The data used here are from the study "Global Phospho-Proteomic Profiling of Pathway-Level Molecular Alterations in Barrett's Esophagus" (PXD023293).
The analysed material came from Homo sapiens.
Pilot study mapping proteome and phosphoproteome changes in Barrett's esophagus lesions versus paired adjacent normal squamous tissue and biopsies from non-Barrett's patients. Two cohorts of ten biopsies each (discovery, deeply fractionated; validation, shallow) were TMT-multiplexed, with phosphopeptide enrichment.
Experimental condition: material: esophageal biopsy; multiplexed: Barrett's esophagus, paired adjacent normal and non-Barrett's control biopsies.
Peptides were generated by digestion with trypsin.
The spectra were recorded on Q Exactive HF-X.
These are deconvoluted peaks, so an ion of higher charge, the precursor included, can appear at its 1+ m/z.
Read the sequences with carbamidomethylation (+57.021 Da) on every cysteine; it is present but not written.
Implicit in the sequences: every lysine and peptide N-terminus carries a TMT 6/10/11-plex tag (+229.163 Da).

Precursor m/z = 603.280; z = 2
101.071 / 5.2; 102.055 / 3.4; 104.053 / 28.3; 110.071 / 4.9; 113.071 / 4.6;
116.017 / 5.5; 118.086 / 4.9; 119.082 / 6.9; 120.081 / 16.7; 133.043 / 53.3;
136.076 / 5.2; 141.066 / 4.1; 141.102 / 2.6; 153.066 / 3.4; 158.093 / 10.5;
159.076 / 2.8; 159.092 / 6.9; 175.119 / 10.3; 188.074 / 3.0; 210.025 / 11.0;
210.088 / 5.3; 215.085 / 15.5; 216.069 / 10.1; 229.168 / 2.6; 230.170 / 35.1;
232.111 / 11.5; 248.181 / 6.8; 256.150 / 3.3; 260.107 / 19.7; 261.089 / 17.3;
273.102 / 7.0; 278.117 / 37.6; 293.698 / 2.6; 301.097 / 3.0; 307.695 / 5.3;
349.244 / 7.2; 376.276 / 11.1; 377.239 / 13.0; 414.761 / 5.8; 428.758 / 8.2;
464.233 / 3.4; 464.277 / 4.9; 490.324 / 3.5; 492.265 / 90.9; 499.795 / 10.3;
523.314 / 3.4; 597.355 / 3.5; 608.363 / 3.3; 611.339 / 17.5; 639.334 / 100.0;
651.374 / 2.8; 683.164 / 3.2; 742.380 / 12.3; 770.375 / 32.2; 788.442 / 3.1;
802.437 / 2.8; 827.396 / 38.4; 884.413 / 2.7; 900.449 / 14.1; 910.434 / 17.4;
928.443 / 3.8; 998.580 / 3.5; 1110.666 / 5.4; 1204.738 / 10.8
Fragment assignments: 118.09 (y1); 278.12 (y2); 377.24 (b1); 492.27 (b2); 639.33 (b3); 770.38 (b4); 827.40 (b5); 928.44 (b6); 260.11 (y2-H2O); 910.43 (b6-H2O); 349.24 (a1); 611.34 (a3); 742.38 (a4); 900.45 (a6); 141.07 (internal GT-H2O); 159.08 (internal GT); 104.05 (imm. M); 120.08 (imm. F); 133.04 (imm. C(cam)); 230.17 (cleaved tag)
Top candidate: FDFMGTCV (very strong, 99%)
Chemical formula: C51[13C]4H81N10[15N]O15S2
Theoretical neutral mass: 1204.5460 Da
Intensity explained: 67%
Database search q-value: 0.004
Organism: Homo sapiens
Peptide ends: one end was not made by the enzyme
Stretches of unproven order: none